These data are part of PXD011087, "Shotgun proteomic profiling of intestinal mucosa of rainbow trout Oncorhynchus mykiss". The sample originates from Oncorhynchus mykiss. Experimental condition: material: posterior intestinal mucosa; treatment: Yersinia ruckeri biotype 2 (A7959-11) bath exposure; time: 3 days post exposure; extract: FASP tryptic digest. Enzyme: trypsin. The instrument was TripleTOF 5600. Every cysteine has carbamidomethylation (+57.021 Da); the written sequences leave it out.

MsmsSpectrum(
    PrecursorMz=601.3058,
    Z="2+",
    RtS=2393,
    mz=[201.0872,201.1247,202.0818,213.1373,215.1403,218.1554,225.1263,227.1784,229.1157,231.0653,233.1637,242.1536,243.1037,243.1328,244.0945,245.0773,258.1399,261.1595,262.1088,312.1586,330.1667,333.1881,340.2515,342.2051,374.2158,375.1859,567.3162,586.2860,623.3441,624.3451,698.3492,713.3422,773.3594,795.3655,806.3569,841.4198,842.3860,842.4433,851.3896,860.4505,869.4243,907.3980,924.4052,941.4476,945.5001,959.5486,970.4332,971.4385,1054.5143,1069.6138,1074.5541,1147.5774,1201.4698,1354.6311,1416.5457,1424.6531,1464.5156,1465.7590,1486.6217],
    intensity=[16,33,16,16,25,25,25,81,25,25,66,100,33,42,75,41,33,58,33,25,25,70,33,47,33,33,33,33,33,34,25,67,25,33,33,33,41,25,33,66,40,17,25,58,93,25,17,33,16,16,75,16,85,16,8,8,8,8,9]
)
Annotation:
ion	m/z
y2 +WK	333.19
y5 +HQD	713.34
y6 +E	842.39
y7 +V	941.45
y8 +I	1054.51
b2 +FI	261.16
b7	869.42
y7-NH3	924.41
b7-H2O	851.39
a2	233.16
a7	841.42
internal IVE	342.21
Suggested sequence: FIVEHQDWK
Reliability: 0.99
Alternative assignments: none
Modifications: none
Calculated mass: 1200.5928 Da
Mass error: +3.6 ppm
Matched intensity: 26%
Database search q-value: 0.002
Observed mass: 1200.597 Da